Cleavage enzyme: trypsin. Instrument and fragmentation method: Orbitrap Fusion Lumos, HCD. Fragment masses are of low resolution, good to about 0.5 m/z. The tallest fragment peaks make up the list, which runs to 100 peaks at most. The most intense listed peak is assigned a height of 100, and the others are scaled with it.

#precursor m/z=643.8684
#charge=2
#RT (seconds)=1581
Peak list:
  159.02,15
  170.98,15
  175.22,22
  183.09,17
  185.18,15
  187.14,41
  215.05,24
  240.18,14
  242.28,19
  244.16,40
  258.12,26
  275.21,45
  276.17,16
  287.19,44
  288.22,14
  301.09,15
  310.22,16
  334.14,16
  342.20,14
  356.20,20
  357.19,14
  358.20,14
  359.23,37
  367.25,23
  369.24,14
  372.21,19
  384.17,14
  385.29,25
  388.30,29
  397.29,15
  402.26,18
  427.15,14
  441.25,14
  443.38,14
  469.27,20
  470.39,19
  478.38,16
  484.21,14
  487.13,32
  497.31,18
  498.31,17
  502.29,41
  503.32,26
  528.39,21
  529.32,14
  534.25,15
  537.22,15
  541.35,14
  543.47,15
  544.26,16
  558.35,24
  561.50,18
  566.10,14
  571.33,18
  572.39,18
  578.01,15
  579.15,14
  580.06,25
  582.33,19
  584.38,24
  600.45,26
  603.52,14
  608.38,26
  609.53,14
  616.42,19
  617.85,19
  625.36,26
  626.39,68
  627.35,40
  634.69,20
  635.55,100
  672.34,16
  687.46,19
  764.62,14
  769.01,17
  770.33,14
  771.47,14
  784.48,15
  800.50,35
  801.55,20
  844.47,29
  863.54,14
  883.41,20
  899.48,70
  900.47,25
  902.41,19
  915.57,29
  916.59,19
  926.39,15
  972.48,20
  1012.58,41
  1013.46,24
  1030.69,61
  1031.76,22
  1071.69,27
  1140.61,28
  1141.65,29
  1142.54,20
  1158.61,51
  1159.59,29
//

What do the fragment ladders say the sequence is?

The precursor sits at m/z 643.8684 with charge 2+, so the neutral mass is 1285.722 Da.

y series, C-terminal end first, starting from the mass of water plus a proton (19.018):
y2 275.21: +256.19 = tentatively K/Q + K/Q
y3 388.30: +113.09 = L/I
y5 558.35: +170.05 = tentatively A + V, or G + L/I, order unknown
y6 687.46: +129.11 = E
y7 800.50: +113.04 = L/I
y8 915.57: +115.07 = D
y9 1030.69: +115.12 = D
y10 1158.61: +127.92 = K/Q
Intact peptide (MH+) less the final y ion: 128.12 = K/Q

Beginning at a proton (1.007), read the b ions from the N-terminus:
b ion 372.21: +371.20 = a stretch of undetermined residues
b ion 487.13: +114.92 = D
b ion 899.48: +412.35 = a stretch of undetermined residues
b ion 1012.58: +113.10 = L/I
b ion 1140.61: +128.03 = K/Q
The last b ion falls 128.11 short of MH+ minus water, which corresponds to K/Q

Combined: (K/Q)(K/Q)DDLE{170.05}L(K/Q)(K/Q). These steps give only the mass of each gap. Any L could be I.

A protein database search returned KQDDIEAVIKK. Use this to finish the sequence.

170.05: AV, 170.106 by calculation
Total: 1285.724 Da calculated, 1285.722 Da from the precursor.

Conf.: firm
Peak labels: 899.48 [b8], 1030.69 [y9], 1158.61 [y10], 275.21 [y2], 1012.58 [b9], 800.50 [y7], 487.13 [b4], 1141.65 [y10-NH3], 915.57 [y8], 388.30 [y3], 1159.59 [y10 isotope], 1140.61 [b10], 900.47 [b8 isotope], 1013.46 [b9 isotope], 558.35 [y5], 1031.76 [y9 isotope], 1142.54 [y10-NH3 isotope], 469.27 [b4-H2O or y4-H2O], 801.55 [y7 isotope], 372.21 [b3], 916.59 [y8 isotope], 687.46 [y6], 582.33 [b5-H2O], 240.18 [b2-NH3], 541.35 [y5-NH3]